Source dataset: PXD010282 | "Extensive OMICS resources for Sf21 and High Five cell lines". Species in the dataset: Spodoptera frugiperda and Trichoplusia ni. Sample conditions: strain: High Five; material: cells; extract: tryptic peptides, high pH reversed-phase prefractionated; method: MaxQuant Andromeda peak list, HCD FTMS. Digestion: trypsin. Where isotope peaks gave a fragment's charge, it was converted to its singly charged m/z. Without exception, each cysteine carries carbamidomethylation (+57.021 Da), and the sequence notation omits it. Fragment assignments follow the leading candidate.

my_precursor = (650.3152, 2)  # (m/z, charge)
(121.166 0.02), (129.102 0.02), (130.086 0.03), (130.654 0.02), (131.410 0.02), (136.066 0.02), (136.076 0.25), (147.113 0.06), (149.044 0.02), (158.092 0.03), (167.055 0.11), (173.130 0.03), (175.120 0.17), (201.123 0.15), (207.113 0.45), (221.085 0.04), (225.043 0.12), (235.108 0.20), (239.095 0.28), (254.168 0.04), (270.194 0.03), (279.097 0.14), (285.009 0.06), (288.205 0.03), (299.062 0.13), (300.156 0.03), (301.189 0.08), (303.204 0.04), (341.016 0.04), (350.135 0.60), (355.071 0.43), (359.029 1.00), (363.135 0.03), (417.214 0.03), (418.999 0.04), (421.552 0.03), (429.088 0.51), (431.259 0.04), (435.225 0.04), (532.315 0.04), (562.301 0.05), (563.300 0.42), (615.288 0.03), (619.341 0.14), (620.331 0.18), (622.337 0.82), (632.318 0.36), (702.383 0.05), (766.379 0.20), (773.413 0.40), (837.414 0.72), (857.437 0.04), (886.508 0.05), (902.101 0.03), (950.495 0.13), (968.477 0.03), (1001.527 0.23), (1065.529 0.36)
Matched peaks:
147.113: y1 +K
303.204: y3 +GV
431.259: y4 +Q
532.315: y5 +T
619.341: y6 +S
766.379: y7 +M[Oxidation]
837.414: y8 +A
950.495: y9 +I
1065.529: y10 +D
235.108: b2 +AY
350.135: b3 +D
129.102: y1-H2O
130.086: y1-NH3
702.383: y7-CH4SO
773.413: y8-CH4SO
1001.527: y10-CH4SO
207.113: a2
300.156: internal-DIA
136.076: imm Y
Shortlist:
#1 AYDIAM[Oxidation]STQGVK 99%
Chemical formula: C55H90N14O20S; Calculated mass: 1298.6177 Da; Precursor mass error: -1.4 ppm; Share of listed intensity explained: 41%; Neutral mass: 1298.616 Da; Order not fixed by the main ion series: A1-Y2, G10-V11